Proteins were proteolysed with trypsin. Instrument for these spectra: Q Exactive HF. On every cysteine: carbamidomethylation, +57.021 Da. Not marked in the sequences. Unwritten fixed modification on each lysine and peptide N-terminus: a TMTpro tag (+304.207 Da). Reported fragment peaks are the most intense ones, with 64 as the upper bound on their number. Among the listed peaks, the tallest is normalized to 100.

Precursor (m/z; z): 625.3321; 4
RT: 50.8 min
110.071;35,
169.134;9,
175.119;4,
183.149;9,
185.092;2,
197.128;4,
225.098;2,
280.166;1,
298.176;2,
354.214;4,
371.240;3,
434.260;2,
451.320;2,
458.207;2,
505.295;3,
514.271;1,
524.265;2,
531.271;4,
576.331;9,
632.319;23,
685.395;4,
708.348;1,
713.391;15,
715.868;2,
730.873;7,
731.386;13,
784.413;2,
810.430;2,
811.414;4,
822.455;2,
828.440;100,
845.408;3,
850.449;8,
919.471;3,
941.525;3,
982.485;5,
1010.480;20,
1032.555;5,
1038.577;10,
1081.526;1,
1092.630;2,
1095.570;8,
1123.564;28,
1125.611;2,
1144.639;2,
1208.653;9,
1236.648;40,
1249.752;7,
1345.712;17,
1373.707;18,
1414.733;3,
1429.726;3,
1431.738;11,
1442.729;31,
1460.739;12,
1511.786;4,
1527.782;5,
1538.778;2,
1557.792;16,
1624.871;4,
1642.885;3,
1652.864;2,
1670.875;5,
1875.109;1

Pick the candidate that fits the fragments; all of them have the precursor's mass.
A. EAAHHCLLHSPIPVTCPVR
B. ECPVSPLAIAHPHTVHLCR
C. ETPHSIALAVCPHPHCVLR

Select A (EAAHHCLLHSPIPVTCPVR). Matched ions (b and y): 22 for A, 2 for B and 3 for C.

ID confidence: 0.99
Interpreted peaks: 110.071 (imm. H); 169.134 (internal PV-CO); 175.119 (y1); 185.092 (internal SP); 197.128 (internal PV); 225.098 (internal HS); 280.166 (internal SPI-H2O); 298.176 (internal SPI); 354.214 (y3-NH3); 371.240 (y3); 434.260 (b1); 458.207 (internal PVTC); 505.295 (b2); 524.265 (internal HCLL); 531.271 (y4); 576.331 (b3); 632.319 (y5); 685.395 (a4); 713.391 (b4); 730.873 (b10++); 731.386 (y6); 810.430 (y7-H2O); 811.414 (y7-NH3); 822.455 (a5); 828.440 (y7); 850.449 (b5); 941.525 (y8); 982.485 (a6); 1010.480 (b6); 1038.577 (y9); 1095.570 (a7); 1123.564 (b7); 1125.611 (y10); 1208.653 (a8); 1236.648 (b8); 1345.712 (a9); 1373.707 (b9); 1442.729 (b10-H2O); 1460.739 (b10); 1557.792 (b11); 1642.885 (a12); 1652.864 (b12-H2O); 1670.875 (b12)